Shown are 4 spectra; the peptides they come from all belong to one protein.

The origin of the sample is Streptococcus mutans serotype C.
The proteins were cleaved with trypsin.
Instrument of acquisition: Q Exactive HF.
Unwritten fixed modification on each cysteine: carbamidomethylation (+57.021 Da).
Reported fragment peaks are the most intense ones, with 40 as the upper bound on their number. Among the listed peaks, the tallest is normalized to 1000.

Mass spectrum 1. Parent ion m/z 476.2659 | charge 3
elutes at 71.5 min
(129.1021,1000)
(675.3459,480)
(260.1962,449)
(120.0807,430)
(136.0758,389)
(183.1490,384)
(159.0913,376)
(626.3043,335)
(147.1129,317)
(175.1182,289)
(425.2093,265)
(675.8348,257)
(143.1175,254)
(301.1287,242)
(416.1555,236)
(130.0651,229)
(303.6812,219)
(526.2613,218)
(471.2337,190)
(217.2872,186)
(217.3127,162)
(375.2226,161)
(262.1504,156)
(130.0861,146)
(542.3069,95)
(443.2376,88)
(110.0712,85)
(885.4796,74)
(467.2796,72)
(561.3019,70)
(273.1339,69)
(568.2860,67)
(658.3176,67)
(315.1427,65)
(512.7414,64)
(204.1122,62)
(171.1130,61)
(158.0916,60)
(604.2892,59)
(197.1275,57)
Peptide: VKWQPINWDLK
Assignment confidence: 99%
What each peak is:
y1	147.1129
y2	260.1962
y3	375.2226
y4	561.3019
y5	675.3459
y7	885.4796
b4	542.3069
y1-H2O	129.1021
y1-NH3	130.0861
y5-NH3	658.3176
int. NWD	416.1555
int. KWQ	443.2376
W immonium	159.0913

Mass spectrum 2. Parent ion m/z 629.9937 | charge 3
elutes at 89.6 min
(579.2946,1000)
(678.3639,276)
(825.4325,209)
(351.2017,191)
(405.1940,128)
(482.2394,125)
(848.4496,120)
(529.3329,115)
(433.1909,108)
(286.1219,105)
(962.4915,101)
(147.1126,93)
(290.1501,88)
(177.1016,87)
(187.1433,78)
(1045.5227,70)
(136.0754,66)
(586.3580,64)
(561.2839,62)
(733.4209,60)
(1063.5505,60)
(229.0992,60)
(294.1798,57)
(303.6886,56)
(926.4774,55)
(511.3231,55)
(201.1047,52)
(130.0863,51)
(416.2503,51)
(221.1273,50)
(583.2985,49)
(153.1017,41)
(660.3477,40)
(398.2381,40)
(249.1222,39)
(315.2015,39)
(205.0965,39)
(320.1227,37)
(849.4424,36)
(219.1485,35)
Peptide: KSVTIGFDNTFVPMGFK
Assignment confidence: 99%
What each peak is:
y1	147.1126
y2	294.1798
y3	351.2017
y4	482.2394
y5	579.2946
y5++	290.1501
y6	678.3639
y7	825.4325
y8	926.4774
b3	315.2015
b4	416.2503
b5	529.3329
b6	586.3580
b7	733.4209
b8	848.4496
b9	962.4915
b10	1063.5505
y1-NH3	130.0863
b4-H2O	398.2381
b5-H2O	511.3231
b10-H2O	1045.5227
int. GF-CO	177.1016
int. PM-CO	201.1047
int. GF	205.0965
int. TF-CO	221.1273
int. PM	229.0992
int. TF	249.1222
int. PMG	286.1219
int. GFD	320.1227
int. PMGF	433.1909

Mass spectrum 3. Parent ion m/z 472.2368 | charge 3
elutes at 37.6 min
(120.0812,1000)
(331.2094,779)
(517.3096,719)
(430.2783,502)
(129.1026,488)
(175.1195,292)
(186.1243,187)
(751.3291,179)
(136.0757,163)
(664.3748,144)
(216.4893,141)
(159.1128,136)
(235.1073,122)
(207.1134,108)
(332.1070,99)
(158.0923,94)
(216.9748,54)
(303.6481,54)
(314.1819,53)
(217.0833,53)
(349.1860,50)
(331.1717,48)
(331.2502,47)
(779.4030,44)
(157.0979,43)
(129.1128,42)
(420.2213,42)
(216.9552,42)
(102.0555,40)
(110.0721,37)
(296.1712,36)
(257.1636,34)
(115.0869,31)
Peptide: GKYASEDFSVGVR
Assignment confidence: 99%
What each peak is:
y1	175.1195
y3	331.2094
y4	430.2783
y5	517.3096
y6	664.3748
y7	779.4030
b2	186.1243
b3	349.1860
b4	420.2213
b7	751.3291
y1-NH3	158.0923
y2-NH3	257.1636
y3-NH3	314.1819
b3-H2O	331.1717
int. VG-CO	129.1026
int. VG	157.0979
int. YA-CO	207.1134
int. SE	217.0833
int. YA	235.1073
int. SED	332.1070
E immonium	102.0555
F immonium	120.0812
R immonium	129.1128
Y immonium	136.0757

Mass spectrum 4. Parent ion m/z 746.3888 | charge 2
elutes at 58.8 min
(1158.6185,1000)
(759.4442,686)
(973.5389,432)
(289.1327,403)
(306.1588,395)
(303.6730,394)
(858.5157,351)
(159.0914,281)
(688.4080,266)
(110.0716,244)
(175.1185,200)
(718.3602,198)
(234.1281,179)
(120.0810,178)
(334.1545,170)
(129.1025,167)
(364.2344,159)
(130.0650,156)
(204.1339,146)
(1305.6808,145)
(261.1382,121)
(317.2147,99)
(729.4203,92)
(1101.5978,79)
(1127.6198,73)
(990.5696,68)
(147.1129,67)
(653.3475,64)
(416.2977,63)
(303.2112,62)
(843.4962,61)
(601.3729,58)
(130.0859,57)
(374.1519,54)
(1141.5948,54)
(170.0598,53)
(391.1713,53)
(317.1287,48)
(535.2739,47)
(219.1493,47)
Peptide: WFGQDVASNAIKR
Assignment confidence: 99%
What each peak is:
y1	175.1185
y2	303.2112
y3	416.2977
y5	601.3729
y6	688.4080
y7	759.4442
y8	858.5157
y9	973.5389
y10	1101.5978
y11	1158.6185
y12	1305.6808
y12++	653.3475
b2	334.1545
b3	391.1713
y11-NH3	1141.5948
a2	306.1588
F immonium	120.0810
W immonium	159.0914

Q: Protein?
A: Amino acid ABC transporter substrate-binding protein (IGS65_002410, A0AAX1K3R8).

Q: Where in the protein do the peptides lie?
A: KSVTIGFDNTFVPMGFK (40-56), VKWQPINWDLK (81-91), GKYASEDFSVGVR (223-235), WFGQDVASNAIKR (265-277).

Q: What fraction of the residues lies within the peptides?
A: The protein has 277 residues and they cover 54 of them (19%).